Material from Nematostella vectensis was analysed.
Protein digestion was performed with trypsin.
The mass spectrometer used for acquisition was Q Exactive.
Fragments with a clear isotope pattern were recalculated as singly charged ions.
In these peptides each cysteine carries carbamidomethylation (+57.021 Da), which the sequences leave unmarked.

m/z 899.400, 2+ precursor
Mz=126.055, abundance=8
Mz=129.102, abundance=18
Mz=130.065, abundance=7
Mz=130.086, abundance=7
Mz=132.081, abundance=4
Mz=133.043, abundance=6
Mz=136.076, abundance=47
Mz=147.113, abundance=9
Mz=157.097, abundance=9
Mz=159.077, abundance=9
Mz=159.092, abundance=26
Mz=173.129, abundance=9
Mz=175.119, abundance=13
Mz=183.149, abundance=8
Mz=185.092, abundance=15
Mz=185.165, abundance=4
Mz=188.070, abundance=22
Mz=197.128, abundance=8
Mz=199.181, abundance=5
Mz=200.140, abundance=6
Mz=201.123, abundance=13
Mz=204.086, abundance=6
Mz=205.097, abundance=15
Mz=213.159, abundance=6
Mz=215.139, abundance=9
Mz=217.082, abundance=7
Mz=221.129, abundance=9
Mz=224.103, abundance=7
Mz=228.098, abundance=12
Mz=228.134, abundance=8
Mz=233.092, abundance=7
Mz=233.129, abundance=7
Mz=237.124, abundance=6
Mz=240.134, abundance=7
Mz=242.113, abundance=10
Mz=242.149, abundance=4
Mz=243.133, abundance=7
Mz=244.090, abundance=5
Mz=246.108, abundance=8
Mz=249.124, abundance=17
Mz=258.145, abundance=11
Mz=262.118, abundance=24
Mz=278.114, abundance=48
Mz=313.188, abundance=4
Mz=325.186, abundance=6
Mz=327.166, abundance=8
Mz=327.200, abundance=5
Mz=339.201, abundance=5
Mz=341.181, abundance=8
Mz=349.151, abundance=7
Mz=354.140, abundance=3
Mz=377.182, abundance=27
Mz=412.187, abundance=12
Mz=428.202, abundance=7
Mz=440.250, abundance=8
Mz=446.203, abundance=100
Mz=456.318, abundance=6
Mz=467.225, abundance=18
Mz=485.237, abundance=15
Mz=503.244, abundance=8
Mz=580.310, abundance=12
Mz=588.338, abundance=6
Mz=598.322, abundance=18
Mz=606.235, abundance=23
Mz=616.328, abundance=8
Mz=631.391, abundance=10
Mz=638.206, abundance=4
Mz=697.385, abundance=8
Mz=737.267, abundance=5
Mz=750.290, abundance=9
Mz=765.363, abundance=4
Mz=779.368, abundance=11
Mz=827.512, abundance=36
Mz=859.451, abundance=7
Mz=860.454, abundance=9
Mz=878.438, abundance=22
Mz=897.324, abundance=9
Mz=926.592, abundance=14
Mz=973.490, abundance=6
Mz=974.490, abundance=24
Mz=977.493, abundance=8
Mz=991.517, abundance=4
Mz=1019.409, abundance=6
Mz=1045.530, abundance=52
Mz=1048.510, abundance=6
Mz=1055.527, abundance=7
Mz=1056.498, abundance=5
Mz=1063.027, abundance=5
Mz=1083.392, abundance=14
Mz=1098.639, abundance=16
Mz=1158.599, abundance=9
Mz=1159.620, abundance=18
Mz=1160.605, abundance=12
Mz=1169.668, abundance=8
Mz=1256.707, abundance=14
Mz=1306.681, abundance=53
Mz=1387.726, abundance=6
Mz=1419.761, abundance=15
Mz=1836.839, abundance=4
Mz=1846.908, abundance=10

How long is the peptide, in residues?
17 residues long.

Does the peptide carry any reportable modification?
Yes, modified as follows: oxidation on M10.

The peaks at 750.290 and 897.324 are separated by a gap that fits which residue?
Peak-to-peak difference 147.034; matches methionine (M) with oxidation, residue mass 147.035.

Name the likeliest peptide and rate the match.
SASLSGIVWM[Oxidation]GSCPSGW
ID confidence: 99%

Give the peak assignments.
{"imm(C(cam))": 133.043, "b2": 159.077, "imm(W)": 159.092, "y1": 205.097, "int. PSG-H2O": 224.103, "b3-H2O": 228.098, "int. LSG-H2O": 240.134, "int. PSG": 242.113, "b3": 246.108, "int. LSG": 258.145, "y2": 262.118, "b4-H2O": 341.181, "y3": 349.151, "y4": 446.203, "b6-H2O": 485.237, "b6": 503.244, "a7": 588.338, "b7-H2O": 598.322, "y5": 606.235, "b7": 616.328, "b8-H2O": 697.385, "y7": 750.290, "y8": 897.324, "y9-CH4SO": 1019.409, "b10": 1048.510, "y9": 1083.392}